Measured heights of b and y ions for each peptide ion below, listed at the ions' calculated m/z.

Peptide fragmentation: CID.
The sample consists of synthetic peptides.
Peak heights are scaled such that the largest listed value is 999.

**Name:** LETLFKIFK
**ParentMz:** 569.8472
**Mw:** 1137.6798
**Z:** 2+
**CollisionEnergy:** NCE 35
| 243.134 | 430 | [b2]
| 268.184 | 40 | [y4++]
| 294.181 | 470 | [y2]
| 341.718 | 30 | [y5++]
| 344.182 | 200 | [b3]
| 366.718 | 60 | [b6++]
| 398.260 | 180 | [y6++]
| 407.265 | 569 | [y3]
| 423.260 | 170 | [b7++]
| 448.784 | 719 | [y7++]
| 457.266 | 150 | [b4]
| 496.794 | 70 | [b8++]
| 513.305 | 689 | [y8++]
| 535.360 | 220 | [y4]
| 604.334 | 60 | [b5]
| 682.429 | 519 | [y5]
| 732.429 | 130 | [b6]
| 795.513 | 210 | [y6]
| 845.513 | 170 | [b7]
| 896.560 | 999 | [y7]
| 992.582 | 160 | [b8]
| 1025.603 | 90 | [y8]

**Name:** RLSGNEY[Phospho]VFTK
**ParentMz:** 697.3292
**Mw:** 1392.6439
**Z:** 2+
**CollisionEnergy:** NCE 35
| 248.160 | 160 | [y2]
| 270.192 | 220 | [b2]
| 329.169 | 40 | [b6++]
| 357.224 | 80 | [b3]
| 395.229 | 250 | [y3]
| 414.246 | 50 | [b4]
| 433.688 | 30 | [y6++]
| 450.684 | 80 | [b7++]
| 494.297 | 90 | [y4]
| 500.218 | 40 | [b8++]
| 519.221 | 20 | [y8++]
| 528.289 | 80 | [b5]
| 562.737 | 10 | [y9++]
| 573.753 | 40 | [b9++]
| 619.279 | 20 | [y10++]
| 624.276 | 140 | [b10++]
| 657.331 | 999 | [b6]
| 737.327 | 130 | [y5]
| 866.370 | 40 | [y6]
| 900.361 | 290 | [b7]
| 980.412 | 40 | [y7]
| 999.430 | 699 | [b8]
| 1037.434 | 170 | [y8]
| 1124.466 | 310 | [y9]
| 1146.498 | 699 | [b9]
| 1237.550 | 40 | [y10]
| 1247.546 | 190 | [b10]

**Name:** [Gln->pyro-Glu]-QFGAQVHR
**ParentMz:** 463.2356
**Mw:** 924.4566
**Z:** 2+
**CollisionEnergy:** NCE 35
| 175.119 | 380 | [y1]
| 259.108 | 200 | [b2]
| 270.156 | 50 | [y4++]
| 305.675 | 80 | [y5++]
| 312.178 | 999 | [y2]
| 316.129 | 320 | [b3]
| 334.185 | 350 | [y6++]
| 376.180 | 10 | [b7++]
| 387.166 | 480 | [b4]
| 407.720 | 20 | [y7++]
| 411.246 | 899 | [y3]
| 515.225 | 360 | [b5]
| 539.305 | 619 | [y4]
| 610.342 | 40 | [y5]
| 614.293 | 210 | [b6]
| 667.363 | 80 | [y6]
| 751.352 | 320 | [b7]

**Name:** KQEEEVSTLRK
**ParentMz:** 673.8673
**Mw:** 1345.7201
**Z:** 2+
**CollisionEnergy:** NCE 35
| 257.161 | 20 | [b2]
| 303.214 | 30 | [y2]
| 372.182 | 10 | [b6++]
| 386.203 | 40 | [b3]
| 416.298 | 40 | [y3]
| 481.269 | 10 | [y8++]
| 515.246 | 30 | [b4]
| 517.346 | 70 | [y4]
| 600.815 | 689 | [b10++]
| 604.378 | 180 | [y5]
| 609.820 | 999 | [y10++]
| 644.289 | 130 | [b5]
| 703.446 | 110 | [y6]
| 743.357 | 100 | [b6]
| 830.389 | 20 | [b7]
| 832.489 | 100 | [y7]
| 931.437 | 20 | [b8]
| 961.531 | 200 | [y8]
| 1044.521 | 30 | [b9]
| 1090.574 | 290 | [y9]
| 1200.622 | 30 | [b10]
| 1218.632 | 110 | [y10]